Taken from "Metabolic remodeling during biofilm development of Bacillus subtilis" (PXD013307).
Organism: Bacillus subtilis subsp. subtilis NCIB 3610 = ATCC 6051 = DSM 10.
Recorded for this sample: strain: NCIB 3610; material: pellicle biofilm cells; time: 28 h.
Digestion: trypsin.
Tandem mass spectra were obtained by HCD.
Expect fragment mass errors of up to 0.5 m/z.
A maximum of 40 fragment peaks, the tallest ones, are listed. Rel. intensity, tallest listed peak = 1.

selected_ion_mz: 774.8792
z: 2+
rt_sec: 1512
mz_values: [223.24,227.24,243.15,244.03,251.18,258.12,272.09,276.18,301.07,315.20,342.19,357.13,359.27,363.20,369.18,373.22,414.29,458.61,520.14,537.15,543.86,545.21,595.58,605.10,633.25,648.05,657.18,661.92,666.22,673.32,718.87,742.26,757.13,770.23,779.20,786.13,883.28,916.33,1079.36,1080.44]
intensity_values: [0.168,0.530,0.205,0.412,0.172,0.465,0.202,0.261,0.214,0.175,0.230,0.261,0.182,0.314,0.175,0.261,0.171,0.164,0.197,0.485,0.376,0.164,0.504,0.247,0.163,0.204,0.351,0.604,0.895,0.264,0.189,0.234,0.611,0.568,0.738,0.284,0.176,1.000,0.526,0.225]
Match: IIDQYHIESSSEK 0.99
Modified residues: none | Formula: C67H105N17O25 | Theoretical neutral mass: 1547.7468 Da | Intensity explained: 52% | Bond coverage: 9 of 12 | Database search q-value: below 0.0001 | Species: Bacillus subtilis | Precursor neutral mass: 1547.744 Da
Labelled peaks: y2 276.18, y3 363.20, y5 537.15, y6 666.22, y7 779.20, y8 916.33, y8²⁺ 458.61, y9 1079.36, y11²⁺ 661.92, b2 227.24, b3 342.19, b5 633.25, b6 770.23, b7 883.28, y5-NH3 520.14, y9 iso1 1080.44